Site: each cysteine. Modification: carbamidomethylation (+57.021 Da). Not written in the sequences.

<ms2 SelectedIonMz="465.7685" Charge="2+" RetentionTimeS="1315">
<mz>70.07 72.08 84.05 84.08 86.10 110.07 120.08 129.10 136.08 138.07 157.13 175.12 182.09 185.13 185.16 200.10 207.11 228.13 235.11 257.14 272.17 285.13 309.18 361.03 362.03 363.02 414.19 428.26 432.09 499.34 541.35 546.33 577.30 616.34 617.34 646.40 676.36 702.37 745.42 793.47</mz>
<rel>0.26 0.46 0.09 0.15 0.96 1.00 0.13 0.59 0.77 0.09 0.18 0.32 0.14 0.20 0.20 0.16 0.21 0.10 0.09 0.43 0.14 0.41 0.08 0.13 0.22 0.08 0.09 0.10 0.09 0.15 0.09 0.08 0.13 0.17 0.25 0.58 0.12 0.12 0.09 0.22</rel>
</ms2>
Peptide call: HFFKVPR
Conf.: 0.99
Mods: none
Formula: C46H67N13O8
Monoisotopic mass: 929.5236 Da
Error: -1.2 ppm
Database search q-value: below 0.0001
Source protein: Small ribosomal subunit protein uS5 (rpsE, Q0RRQ4)
Location: 93-99
Organism: Frankia alni
Stretches of unproven order: K4-V5
Ions assigned:
immonium P: 70.07
immonium V: 72.08
immonium K-NH3: 84.08
immonium H: 110.07
immonium F: 120.08
y(1): 175.12
a(2): 257.14
y(2): 272.17
b(2): 285.13
b(3)-H2O: 414.19
y(4): 499.34
y(5): 646.40
y(6): 793.47

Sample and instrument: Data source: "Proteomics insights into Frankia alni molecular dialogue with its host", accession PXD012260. The sample material stems from Frankia alni ACN14a. Conditions of this sample: strain: ACN14a. Proteins were digested with trypsin. Acquisition instrument: Q Exactive.